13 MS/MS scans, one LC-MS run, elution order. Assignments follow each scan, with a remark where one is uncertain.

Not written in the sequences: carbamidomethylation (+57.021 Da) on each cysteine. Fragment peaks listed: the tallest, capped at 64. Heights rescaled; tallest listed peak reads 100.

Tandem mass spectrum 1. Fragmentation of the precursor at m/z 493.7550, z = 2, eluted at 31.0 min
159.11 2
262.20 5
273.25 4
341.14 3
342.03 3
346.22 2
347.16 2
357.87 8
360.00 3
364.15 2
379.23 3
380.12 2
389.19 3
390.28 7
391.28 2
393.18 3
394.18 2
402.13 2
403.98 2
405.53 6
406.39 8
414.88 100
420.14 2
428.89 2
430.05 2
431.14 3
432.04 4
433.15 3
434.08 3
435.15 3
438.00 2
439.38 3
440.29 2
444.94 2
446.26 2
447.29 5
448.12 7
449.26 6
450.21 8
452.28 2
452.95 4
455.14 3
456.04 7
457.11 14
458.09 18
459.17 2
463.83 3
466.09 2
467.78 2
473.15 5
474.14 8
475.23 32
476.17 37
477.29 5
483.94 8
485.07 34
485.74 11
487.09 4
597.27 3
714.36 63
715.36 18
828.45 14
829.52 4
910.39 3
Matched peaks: 262.20 -> y2 +SR; 390.28 -> y3 +Q; 714.36 -> y6 +PNL; 357.87 -> y6 2+; 828.45 -> y7 +N; 414.88 -> y7 2+; 450.21 -> y8 2+ +A; 159.11 -> b2 +SA; 273.25 -> b3 +N; 597.27 -> b6 +PNL; 485.07 -> precursor-H2O 2+; 485.74 -> precursor-NH3 2+; 391.28 -> y3 isotope; 715.36 -> y6 isotope; 829.52 -> y7 isotope
Possible peptides: {"SANPNLQSR": 0.98}
Formula: C39H67N15O15; Calculated monoisotopic mass: 985.4941 Da; Precursor mass error: +1.4 ppm; Residues the ladder does not order: P4-L6, S8-R9

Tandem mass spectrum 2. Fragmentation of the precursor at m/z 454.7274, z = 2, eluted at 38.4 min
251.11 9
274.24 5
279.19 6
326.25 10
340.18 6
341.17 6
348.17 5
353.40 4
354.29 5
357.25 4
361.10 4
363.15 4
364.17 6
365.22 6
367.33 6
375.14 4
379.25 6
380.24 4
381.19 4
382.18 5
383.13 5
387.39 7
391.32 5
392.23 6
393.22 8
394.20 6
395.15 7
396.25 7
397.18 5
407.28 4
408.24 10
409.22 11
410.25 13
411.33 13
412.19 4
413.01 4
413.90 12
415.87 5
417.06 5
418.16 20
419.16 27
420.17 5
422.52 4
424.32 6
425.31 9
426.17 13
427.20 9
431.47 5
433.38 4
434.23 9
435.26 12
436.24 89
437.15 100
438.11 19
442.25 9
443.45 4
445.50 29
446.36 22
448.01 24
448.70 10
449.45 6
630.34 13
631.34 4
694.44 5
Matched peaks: 387.39 -> y3 +VIR; 630.34 -> y5 +NE; 279.19 -> b2 +YD; 393.22 -> b3 +N; 375.14 -> b3-H2O; 251.11 -> a2; 365.22 -> a3; 631.34 -> y5 isotope
Possible peptides: {"YDNEVIR": 0.70}

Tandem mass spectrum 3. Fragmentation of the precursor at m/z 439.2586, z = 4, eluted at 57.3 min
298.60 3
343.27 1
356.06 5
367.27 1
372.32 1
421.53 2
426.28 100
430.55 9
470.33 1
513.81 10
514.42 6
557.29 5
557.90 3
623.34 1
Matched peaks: 513.81 -> y10 2+; 557.29 -> y11 2+ +S
Possible peptides: {"EGLKNVSSGINPIGIKK": 0.90}
Formula: C77H136N22O24; Calculated monoisotopic mass: 1753.0098 Da; Precursor mass error: -2.6 ppm; Residues the ladder does not order: E1-V6, S8-K17

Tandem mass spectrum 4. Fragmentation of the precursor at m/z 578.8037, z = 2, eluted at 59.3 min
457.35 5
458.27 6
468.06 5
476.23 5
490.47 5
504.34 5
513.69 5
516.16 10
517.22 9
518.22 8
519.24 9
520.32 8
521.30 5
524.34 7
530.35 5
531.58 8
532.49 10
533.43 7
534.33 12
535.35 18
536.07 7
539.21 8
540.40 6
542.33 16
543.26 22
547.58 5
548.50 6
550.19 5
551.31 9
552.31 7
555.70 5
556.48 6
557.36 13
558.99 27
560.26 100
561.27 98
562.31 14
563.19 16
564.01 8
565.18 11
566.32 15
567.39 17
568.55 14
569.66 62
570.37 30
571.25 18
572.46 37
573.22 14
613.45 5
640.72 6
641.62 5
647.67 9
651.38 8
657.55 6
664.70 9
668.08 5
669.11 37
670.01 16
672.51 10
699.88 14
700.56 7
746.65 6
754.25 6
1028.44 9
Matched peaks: -
Possible peptides: unidentified

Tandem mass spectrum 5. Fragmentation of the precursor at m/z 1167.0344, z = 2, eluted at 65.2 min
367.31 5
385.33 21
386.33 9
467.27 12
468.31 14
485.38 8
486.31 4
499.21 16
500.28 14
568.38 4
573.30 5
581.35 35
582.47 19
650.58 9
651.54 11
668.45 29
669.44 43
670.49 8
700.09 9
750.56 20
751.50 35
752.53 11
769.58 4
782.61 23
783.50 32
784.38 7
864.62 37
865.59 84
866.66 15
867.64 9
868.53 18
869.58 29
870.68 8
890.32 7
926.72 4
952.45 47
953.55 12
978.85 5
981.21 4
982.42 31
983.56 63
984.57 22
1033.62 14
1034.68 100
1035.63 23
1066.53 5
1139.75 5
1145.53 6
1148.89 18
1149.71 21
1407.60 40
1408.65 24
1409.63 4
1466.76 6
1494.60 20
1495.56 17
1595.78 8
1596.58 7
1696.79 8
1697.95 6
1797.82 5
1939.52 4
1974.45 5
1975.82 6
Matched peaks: 573.30 -> y5; 982.42 -> y8 +DYM; 1407.60 -> y12; 1494.60 -> y13 +S; 1595.78 -> y14 +T; 1696.79 -> y15 +T; 1797.82 -> y16 +T; 981.21 -> y17 2+ +Y; 1466.76 -> b14; 890.32 -> y16-H2O 2+; 1408.65 -> y12 isotope; 1495.56 -> y13 isotope; 1596.58 -> y14 isotope; 1697.95 -> y15 isotope
Possible peptides: {"ISGDYTTTSPTNIDYMDVSPR": 0.90}
Formula: C99H153N25O38S; Calculated monoisotopic mass: 2332.0529 Da; Precursor mass error: +0.6 ppm; Residues the ladder does not order: I1-D4, P10-I13, Y15-M16, D17-R21

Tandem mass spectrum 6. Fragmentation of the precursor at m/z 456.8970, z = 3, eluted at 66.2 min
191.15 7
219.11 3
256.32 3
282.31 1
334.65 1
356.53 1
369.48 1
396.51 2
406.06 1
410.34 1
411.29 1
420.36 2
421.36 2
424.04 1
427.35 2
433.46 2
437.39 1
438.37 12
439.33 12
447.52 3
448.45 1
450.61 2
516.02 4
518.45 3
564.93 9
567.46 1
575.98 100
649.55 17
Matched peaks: 518.45 -> y8 2+; 575.98 -> y9 2+ +D; 649.55 -> y10 2+ +F; 433.46 -> y10 3+; 219.11 -> b2 +AF; 256.32 -> y2-H2O; 191.15 -> a2
Possible peptides: {"AFDDFEKEIVR": 0.90}
Formula: C62H93N15O20; Calculated monoisotopic mass: 1367.6721 Da; Precursor mass error: -2.2 ppm; Residues the ladder does not order: D4-R11

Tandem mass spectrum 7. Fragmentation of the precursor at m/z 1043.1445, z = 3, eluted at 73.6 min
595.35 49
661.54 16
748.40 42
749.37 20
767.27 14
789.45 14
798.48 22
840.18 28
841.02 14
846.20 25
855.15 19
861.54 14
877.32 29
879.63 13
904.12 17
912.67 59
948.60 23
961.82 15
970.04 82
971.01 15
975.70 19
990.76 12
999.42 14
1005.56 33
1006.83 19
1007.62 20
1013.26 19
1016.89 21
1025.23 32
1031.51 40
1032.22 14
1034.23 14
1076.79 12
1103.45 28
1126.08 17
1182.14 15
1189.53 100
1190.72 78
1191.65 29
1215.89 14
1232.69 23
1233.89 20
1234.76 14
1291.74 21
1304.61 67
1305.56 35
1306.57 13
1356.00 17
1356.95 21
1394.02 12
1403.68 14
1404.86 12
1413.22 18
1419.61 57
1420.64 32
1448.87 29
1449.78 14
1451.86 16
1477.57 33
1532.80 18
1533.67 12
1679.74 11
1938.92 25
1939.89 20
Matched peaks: 877.32 -> y7; 1005.56 -> y8 +Q; 1189.53 -> y10 +PS; 595.35 -> y10 2+; 1304.61 -> y11 +D; 1419.61 -> y12 +D; 1532.80 -> y13 +L; 767.27 -> y13 2+; 1679.74 -> y14 +F; 948.60 -> y16 2+ +SE; 1013.26 -> y17 2+ +E; 1394.02 -> y24 2+; 861.54 -> b7; 1103.45 -> b10 +NGA; 1232.69 -> b11 +E; 798.48 -> b14 2+ +SEF; 855.15 -> b15 2+ +L; 912.67 -> b16 2+ +D; 1938.92 -> b17 +D; 970.04 -> b17 2+; 1126.08 -> b20 2+ +PSQ; 1291.74 -> b23 2+ +ESD; 1356.00 -> b24 2+ +E; 1477.57 -> b26 2+ +LE; 789.45 -> b14-H2O 2+; 1403.68 -> b25-H2O 2+; 748.40 -> y6 or b6; 1305.56 -> y11 isotope; 1420.64 -> y12 isotope; 1533.67 -> y13 isotope; 1939.89 -> b17 isotope
Possible peptides: {"ILDKYDLNGAESEFLDDPSQESDELER": 0.99}
Formula: C133H203N33O54; Calculated monoisotopic mass: 3126.4153 Da; Precursor mass error: -1.2 ppm; Residues the ladder does not order: I1-D3, K4-L7, N8-A10, S12-E13, P18-S19, E21-D23, L25-E26

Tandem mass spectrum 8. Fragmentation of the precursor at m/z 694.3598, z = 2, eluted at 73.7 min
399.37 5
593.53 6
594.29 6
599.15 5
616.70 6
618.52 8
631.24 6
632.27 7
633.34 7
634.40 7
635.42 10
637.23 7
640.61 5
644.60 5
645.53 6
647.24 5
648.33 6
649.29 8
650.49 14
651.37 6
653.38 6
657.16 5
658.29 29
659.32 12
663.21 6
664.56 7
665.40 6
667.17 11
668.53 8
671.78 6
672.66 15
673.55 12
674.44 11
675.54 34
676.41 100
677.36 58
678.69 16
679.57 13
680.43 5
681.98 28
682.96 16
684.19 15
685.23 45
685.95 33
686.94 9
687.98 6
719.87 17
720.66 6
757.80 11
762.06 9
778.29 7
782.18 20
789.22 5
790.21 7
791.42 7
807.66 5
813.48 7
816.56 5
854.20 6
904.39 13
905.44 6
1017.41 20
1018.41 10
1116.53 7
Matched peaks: 789.22 -> y7; 904.39 -> y8 +D; 1017.41 -> y9 +L; 1116.53 -> y10 +V; 599.15 -> b6; 658.29 -> a7; 685.23 -> precursor-H2O 2+; 905.44 -> y8 isotope; 1018.41 -> y9 isotope
Possible peptides: {"TGLVLDSYFSGTK": 0.90}
Formula: C63H98N14O21; Calculated monoisotopic mass: 1386.7031 Da; Precursor mass error: +1.4 ppm; Residues the ladder does not order: T1-L3, S7-K13

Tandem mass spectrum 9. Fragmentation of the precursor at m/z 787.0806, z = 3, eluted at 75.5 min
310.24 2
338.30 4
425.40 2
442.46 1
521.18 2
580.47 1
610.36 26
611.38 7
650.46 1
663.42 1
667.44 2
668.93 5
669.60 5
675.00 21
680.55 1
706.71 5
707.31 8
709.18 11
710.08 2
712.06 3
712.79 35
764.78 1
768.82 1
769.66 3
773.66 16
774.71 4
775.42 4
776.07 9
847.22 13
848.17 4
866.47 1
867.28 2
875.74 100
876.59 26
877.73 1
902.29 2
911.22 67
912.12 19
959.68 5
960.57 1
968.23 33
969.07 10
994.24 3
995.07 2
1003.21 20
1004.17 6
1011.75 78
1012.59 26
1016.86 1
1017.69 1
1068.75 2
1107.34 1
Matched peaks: 709.18 -> y12 2+; 773.66 -> y13 2+ +E; 847.22 -> y14 2+ +F; 875.74 -> y15 2+ +G; 911.22 -> y16 2+ +A; 968.23 -> y17 2+ +N; 1011.75 -> y18 2+ +S; 675.00 -> y18 3+; 712.79 -> y19 3+ +I; 338.30 -> b3 +[-17.0265]-QII; 425.40 -> b4 +S; 610.36 -> b6 +NA; 521.18 -> b5-H2O; 611.38 -> b6 isotope
Possible peptides: {"[-17.0265]-QIISNAGFEGSIYIHQIKTEK": 0.99}
Formula: C107H167N27O33; Calculated monoisotopic mass: 2358.2220 Da; Precursor mass error: -0.8 ppm; Residues the ladder does not order: Q1-I2, G10-K21

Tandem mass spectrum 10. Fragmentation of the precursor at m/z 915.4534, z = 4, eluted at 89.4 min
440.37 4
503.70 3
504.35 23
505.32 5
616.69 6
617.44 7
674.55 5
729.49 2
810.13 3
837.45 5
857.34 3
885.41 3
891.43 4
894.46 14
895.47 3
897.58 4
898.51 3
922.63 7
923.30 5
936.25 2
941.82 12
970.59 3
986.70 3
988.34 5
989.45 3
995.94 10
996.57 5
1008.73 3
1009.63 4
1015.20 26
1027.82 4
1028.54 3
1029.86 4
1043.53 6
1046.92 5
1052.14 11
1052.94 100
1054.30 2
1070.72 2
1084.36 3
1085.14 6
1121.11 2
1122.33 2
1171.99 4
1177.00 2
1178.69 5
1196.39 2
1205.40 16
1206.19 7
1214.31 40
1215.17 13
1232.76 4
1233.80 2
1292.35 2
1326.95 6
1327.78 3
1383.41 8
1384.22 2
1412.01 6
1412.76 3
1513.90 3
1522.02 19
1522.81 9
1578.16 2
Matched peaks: 504.35 -> y4; 617.44 -> y5 +I; 674.55 -> y6 +G; 837.45 -> y7 +Y; 894.46 -> y8 +G; 1232.76 -> y11 +PQL; 1178.69 -> b22 2+; 1214.31 -> b23 2+ +A; 1522.02 -> b29 2+; 1205.40 -> b23-H2O 2+ or b23-NH3 2+; 505.32 -> y4 isotope; 1233.80 -> y11 isotope
Possible peptides: {"SISADVCAAINPLFSSVHDEQNAPQLGYGIPIM[+15.9949]K": 0.90}
Formula: C160H252N42O52S2; Calculated monoisotopic mass: 3657.7807 Da; Precursor mass error: +1.0 ppm; Residues the ladder does not order: S1-N22, P24-L26, P31-K34

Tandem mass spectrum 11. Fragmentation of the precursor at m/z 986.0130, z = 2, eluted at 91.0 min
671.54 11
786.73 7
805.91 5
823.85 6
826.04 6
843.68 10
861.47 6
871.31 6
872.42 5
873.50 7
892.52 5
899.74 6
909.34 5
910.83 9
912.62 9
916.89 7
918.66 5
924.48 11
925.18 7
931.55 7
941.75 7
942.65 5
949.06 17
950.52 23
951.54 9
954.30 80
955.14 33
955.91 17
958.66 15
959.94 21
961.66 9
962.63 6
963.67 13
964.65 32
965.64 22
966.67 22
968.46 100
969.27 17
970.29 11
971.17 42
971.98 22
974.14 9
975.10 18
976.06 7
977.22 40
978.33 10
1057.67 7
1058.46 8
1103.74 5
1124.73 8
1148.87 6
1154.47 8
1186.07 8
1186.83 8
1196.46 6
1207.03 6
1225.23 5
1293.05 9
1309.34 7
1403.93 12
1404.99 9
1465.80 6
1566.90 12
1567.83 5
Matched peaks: 861.47 -> y7; 1103.74 -> y9 +IE; 1403.93 -> y12 +GNE; 1566.90 -> y13 +Y; 912.62 -> y15 2+ +KE; 1465.80 -> b12; 977.22 -> precursor-H2O 2+; 1404.99 -> y12 isotope; 1567.83 -> y13 isotope
Possible peptides: {"M[+15.9949]KEYGNEIELIEFIVK": 0.90}
Formula: C90H143N19O28S; Calculated monoisotopic mass: 1970.0071 Da; Precursor mass error: +2.2 ppm; Residues the ladder does not order: K2-E3, G5-E7, I8-E9, L10-E12, F13-K16

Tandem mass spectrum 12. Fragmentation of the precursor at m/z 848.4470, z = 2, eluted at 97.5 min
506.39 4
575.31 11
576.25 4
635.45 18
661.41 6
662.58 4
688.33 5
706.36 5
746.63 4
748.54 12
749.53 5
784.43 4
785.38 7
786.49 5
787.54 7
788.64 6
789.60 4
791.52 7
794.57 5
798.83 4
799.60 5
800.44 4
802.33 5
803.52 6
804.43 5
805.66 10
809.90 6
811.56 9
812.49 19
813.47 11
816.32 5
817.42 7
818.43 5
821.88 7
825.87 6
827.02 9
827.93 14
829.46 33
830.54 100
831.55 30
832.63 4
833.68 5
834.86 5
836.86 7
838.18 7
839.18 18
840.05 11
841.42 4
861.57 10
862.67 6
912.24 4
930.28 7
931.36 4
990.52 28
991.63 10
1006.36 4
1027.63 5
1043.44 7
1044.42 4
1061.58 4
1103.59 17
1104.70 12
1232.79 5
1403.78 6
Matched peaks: 506.39 -> y4; 635.45 -> y5 +E; 748.54 -> y6 +I; 861.57 -> y7 +L; 990.52 -> y8 +E; 1103.59 -> y9 +I; 1232.79 -> y10 +E; 1403.78 -> y12 +GN; 706.36 -> b6; 1061.58 -> b9 +ELI; 575.31 -> b5-H2O; 688.33 -> b6-H2O; 817.42 -> b7-H2O; 1043.44 -> b9-H2O; 749.53 -> y6 isotope; 862.67 -> y7 isotope; 991.63 -> y8 isotope; 1104.70 -> y9 isotope
Possible peptides: {"EYGNEIELIEFIVK": 0.99}
Formula: C79H122N16O25; Calculated monoisotopic mass: 1694.8767 Da; Precursor mass error: +1.6 ppm; Residues the ladder does not order: E1-Y2, G3-N4, F11-K14

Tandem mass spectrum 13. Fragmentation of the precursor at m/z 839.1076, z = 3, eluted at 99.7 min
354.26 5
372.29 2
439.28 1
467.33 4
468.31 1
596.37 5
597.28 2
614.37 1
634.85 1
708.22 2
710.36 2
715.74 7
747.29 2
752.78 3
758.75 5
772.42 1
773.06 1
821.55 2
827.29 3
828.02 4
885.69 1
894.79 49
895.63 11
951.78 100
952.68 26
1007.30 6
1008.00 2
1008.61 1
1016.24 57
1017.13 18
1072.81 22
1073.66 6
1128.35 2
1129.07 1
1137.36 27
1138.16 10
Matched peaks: 894.79 -> y16 2+; 951.78 -> y17 2+ +N; 1016.24 -> y18 2+ +E; 1072.81 -> y19 2+ +L; 715.74 -> y19 3+; 1137.36 -> y20 2+ +E; 758.75 -> y20 3+; 354.26 -> b3-H2O; 467.33 -> b4-H2O; 596.37 -> b5-H2O; 468.31 -> b4-H2O isotope; 597.28 -> b5-H2O isotope
Possible peptides: {"EIELENPFENMGAQLLKEVAIK": 0.90}
Formula: C112H183N27O36S; Calculated monoisotopic mass: 2514.3040 Da; Precursor mass error: -1.2 ppm; Residues the ladder does not order: E1-I2, P7-K22

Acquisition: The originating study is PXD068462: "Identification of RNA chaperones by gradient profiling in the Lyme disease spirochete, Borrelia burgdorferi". The biological source of the sample is Borreliella burgdorferi. Experimental condition: run type: fraction series; strain: B31-5A4; material: cell lysate; medium: BSK-II medium; extract: glycerol gradient 10-40% fraction; fraction: fraction 7. Digested with trypsin. Fragmentation: CID; instrument: LTQ Orbitrap Velos. Expect fragment mass errors of up to 0.5 m/z.